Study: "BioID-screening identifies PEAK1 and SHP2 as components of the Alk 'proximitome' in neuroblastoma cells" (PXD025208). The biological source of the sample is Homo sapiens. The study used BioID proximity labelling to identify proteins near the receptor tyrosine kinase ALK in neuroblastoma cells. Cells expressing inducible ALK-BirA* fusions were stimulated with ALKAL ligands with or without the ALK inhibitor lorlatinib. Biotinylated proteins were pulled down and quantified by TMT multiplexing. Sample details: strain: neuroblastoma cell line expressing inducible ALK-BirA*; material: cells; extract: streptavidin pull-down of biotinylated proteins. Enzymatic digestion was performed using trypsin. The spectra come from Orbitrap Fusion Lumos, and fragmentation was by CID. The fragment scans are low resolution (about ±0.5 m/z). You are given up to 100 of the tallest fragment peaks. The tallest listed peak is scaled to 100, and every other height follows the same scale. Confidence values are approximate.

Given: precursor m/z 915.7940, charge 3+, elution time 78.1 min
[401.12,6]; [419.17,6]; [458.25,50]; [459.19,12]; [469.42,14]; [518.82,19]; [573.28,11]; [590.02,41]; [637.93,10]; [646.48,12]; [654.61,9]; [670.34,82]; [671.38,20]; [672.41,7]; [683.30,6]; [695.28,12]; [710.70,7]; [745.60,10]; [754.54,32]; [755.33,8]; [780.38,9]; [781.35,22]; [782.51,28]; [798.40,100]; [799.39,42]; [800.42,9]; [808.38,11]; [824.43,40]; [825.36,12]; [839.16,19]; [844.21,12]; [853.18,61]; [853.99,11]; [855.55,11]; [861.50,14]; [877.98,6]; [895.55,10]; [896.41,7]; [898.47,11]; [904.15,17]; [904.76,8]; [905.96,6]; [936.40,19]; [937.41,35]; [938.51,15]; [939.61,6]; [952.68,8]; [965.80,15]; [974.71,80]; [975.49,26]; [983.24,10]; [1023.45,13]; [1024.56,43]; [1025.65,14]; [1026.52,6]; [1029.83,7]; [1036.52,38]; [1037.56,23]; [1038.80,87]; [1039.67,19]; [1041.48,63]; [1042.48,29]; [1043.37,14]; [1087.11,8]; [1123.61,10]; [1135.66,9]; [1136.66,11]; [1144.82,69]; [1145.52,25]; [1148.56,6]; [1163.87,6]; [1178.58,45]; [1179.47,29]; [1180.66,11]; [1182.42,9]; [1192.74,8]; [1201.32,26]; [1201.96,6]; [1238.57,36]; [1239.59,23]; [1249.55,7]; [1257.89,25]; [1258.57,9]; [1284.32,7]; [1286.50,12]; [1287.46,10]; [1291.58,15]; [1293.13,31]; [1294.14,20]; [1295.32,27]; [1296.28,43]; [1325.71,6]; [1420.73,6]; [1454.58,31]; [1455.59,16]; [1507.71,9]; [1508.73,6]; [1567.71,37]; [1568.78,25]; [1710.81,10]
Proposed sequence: [TMTpro]-NFEELVSDSELHQDQPDILGR [99%]
Formula: C112[13C]7H186N30[15N]2O42
Calculated mass: 2744.3578 Da
Precursor error: +0.9 ppm
Matched intensity: 67%
Cleavages seen: 17 of 20
Protein: Reticulon-3 (RTN3, O95197)
Position in protein: 554-574
Organism: Homo sapiens
Neutral mass: 2744.360 Da
Residues whose order the peaks leave open: F2-E3, Q13-D14, G20-R21
Identified fragments: 458.25 -> y4 | 573.28 -> y5 | 670.34 -> y6 | 798.40 -> y7 | 1041.48 -> y9 | 1178.58 -> y10 | 590.02 -> y10++ | 1291.58 -> y11 | 646.48 -> y11++ | 1420.73 -> y12 | 710.70 -> y12++ | 1507.71 -> y13 | 754.54 -> y13++ | 855.55 -> y15++ | 904.76 -> y16++ | 1163.87 -> y20++ | 419.17 -> b1 | 695.28 -> b3 | 824.43 -> b4 | 937.41 -> b5 | 1036.52 -> b6 | 1123.61 -> b7 | 1238.57 -> b8 | 1325.71 -> b9 | 1454.58 -> b10 | 1567.71 -> b11 | 853.18 -> b12++ | 974.71 -> b14++ | 1038.80 -> b15++ | 1087.11 -> b16++ | 1144.82 -> b17++ | 1201.32 -> b18++ | 1257.89 -> b19++ | 780.38 -> y7-H2O | 781.35 -> y7-NH3 | 1023.45 -> y9-H2O | 952.68 -> y17-H2O++ | 1135.66 -> b17-H2O++ | 459.19 -> y4 M+1 | 671.38 -> y6 M+1 | 799.39 -> y7 M+1 | 825.36 -> b4 M+1 | 938.51 -> b5 M+1 | 1037.56 -> b6 M+1 | 1042.48 -> y9 M+1 | 1179.47 -> y10 M+1 | 1239.59 -> b8 M+1 | 1455.59 -> b10 M+1 | 1508.73 -> y13 M+1 | 1568.78 -> b11 M+1